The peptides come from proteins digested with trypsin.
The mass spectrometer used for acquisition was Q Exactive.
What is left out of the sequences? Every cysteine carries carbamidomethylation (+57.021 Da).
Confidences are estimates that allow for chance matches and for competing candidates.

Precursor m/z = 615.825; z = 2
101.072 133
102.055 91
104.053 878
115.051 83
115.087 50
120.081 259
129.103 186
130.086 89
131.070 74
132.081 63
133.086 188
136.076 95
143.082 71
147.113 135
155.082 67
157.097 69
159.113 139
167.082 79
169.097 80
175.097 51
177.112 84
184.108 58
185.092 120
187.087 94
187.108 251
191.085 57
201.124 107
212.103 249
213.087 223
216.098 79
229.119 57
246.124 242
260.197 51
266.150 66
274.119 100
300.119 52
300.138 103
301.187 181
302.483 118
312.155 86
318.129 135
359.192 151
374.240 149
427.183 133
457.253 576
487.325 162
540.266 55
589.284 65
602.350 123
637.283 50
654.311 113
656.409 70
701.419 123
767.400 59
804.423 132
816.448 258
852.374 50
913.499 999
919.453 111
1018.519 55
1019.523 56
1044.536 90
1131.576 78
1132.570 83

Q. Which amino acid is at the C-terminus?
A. K = lysine.

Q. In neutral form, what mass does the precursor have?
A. Neutral mass = 2 × (m/z − 1.00728) = 1229.635 Da.

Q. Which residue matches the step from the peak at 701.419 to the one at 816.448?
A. Spacing 115.029 -> aspartate (D), residue mass 115.027.

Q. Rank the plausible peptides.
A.
* VSMPDVDLNLK | 0.99

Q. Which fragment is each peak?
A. 104.053 immonium M | 129.103 y1-H2O | 130.086 y1-NH3 | 147.113 y1 | 159.113 a2 | 169.097 b2-H2O | 185.092 int PD-CO | 187.108 b2 | 201.124 int DL-CO | 213.087 int PD | 229.119 int DL | 260.197 y2 | 300.138 b3-H2O | 312.155 int PDV | 374.240 y3 | 427.183 int PDVD | 457.253 y8^2+ | 487.325 y4 | 540.266 int PDVDL | 602.350 y5 | 654.311 int PDVDLN | 701.419 y6 | 816.448 y7 | 913.499 y8 | 1044.536 y9 | 1131.576 y10 | 1132.570 y10 M+1

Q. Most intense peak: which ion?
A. Assignment for m/z 913.499: y8, i.e. the last 8 residues (PDVDLNLK), charge 1+.

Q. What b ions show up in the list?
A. b2.

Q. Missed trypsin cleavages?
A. No site was missed.